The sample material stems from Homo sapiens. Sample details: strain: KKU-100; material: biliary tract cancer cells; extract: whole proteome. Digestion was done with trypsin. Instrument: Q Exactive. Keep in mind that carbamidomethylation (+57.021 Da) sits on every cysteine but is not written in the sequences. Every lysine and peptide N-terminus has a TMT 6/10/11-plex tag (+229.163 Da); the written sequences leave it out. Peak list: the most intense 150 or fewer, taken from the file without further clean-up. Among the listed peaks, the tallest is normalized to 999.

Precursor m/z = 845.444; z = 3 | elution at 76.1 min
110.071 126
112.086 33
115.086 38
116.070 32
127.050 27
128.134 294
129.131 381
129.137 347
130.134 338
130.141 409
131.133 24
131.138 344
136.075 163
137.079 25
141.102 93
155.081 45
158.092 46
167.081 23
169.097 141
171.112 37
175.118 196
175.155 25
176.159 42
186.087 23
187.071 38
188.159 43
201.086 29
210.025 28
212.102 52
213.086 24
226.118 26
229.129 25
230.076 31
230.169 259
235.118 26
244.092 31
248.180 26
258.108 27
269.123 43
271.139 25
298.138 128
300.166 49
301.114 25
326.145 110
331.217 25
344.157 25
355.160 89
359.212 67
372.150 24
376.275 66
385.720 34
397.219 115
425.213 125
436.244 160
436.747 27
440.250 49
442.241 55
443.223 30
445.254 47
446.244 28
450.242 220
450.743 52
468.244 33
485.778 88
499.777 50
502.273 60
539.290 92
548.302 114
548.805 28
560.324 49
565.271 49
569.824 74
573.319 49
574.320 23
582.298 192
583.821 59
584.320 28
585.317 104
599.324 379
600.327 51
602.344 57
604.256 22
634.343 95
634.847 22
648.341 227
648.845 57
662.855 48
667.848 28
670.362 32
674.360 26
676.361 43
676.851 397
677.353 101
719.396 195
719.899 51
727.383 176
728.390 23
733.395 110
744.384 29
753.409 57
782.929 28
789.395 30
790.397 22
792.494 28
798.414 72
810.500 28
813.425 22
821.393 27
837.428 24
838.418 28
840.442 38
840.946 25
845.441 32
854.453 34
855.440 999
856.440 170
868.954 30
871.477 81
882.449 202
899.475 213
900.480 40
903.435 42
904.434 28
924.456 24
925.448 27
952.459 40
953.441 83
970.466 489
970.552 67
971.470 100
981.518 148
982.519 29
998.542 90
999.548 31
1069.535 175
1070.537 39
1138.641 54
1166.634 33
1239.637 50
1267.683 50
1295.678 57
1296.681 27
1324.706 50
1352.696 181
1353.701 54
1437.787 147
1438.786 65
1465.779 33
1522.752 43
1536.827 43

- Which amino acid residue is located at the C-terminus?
  Arginine, written R.

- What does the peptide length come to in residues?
  The peptide has 25 residues.

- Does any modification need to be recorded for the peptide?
  Yes. Present: deamidation on N14.

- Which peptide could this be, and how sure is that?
  ESRPAEVPAEGLVN(deam)GAGAPGGGGVR [99%]

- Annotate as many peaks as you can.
  112.086 [immonium R-17]; 128.134 [reporter]; 129.131 [reporter]; 129.137 [reporter]; 130.134 [reporter]; 130.141 [reporter]; 131.133 [reporter]; 131.138 [reporter]; 141.102 [internal PA-28]; 155.081 [internal PG]; 158.092 [y(1)-17]; 169.097 [internal PA]; 171.112 [internal GL]; 175.118 [y(1)]; 186.087 [internal GAG]; 187.071 [internal EG]; 201.086 [internal AE]; 212.102 [internal PGG]; 226.118 [internal GAP]; 230.169 [cleaved tag]; 244.092 [internal N(deam)GA]; 258.108 [internal AEG]; 269.123 [internal PGGG]; 271.139 [internal GGGV]; 298.138 [internal PAE]; 300.166 [y(7)(2+)]; 301.114 [internal N(deam)GAG]; 326.145 [internal PGGGG]; 331.217 [a(1)]; 355.160 [internal PAEG]; 359.212 [b(1)]; 385.720 [b(5)(2+)]; 425.213 [internal PGGGGV]; 445.254 [y(5)]; 446.244 [b(2)]; 450.242 [b(6)(2+)]; 450.743 [b(6)(2+) 13C]; 468.244 [internal PAEGL]; 499.777 [b(7)(2+)]; 502.273 [y(6)]; 548.302 [b(8)(2+)]; 548.805 [b(8)(2+) 13C]; 582.298 [y(7)-17]; 583.821 [b(9)(2+)]; 584.320 [b(9)(2+) 13C]; 585.317 [b(3)-17]; 599.324 [y(7)]; 600.327 [y(7) 13C]; 602.344 [b(3)]; 648.341 [b(10)(2+)]; 648.845 [b(10)(2+) 13C]; 667.848 [b(11)-18(2+)]; 670.362 [y(8)]; 676.851 [b(11)(2+)]; 677.353 [b(11)(2+) 13C]; 727.383 [y(9)]; 728.390 [y(9) 13C]; 733.395 [b(12)(2+)]; 753.409 [b(5)-17]; 782.929 [b(13)(2+)]; 798.414 [y(10)]; 838.418 [y(11)-17]; 840.442 [b(14)(2+)]; 840.946 [b(14)(2+) 13C]; 845.441 [parent(3+)]; 855.440 [y(11)]; 856.440 [y(11) 13C]; 868.954 [b(15)(2+)]; 871.477 [a(6)]; 882.449 [b(6)-17]; 899.475 [b(6)]; 900.480 [b(6) 13C]; 953.441 [y(12)-17]; 970.466 [y(12)]; 970.552 [a(7)]; 971.470 [y(12) 13C]; 981.518 [b(7)-17]; 982.519 [b(7)-17 13C]; 998.542 [b(7)]; 999.548 [b(7) 13C]; 1069.535 [y(13)]; 1070.537 [y(13) 13C]; 1138.641 [a(9)]; 1166.634 [b(9)]; 1239.637 [y(15)]; 1267.683 [a(10)]; 1295.678 [b(10)]; 1296.681 [b(10) 13C]; 1324.706 [a(11)]; 1352.696 [b(11)]; 1353.701 [b(11) 13C]; 1437.787 [a(12)]; 1438.786 [a(12) 13C]; 1465.779 [b(12)]

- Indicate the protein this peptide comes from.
  EH domain-binding protein 1-like protein 1 (EHBP1L1, Q8N3D4), residues 1228 to 1252.

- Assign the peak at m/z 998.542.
  The ion at m/z 998.542 is b(7), corresponding to the first 7 residues (ESRPAEV), charge 1+.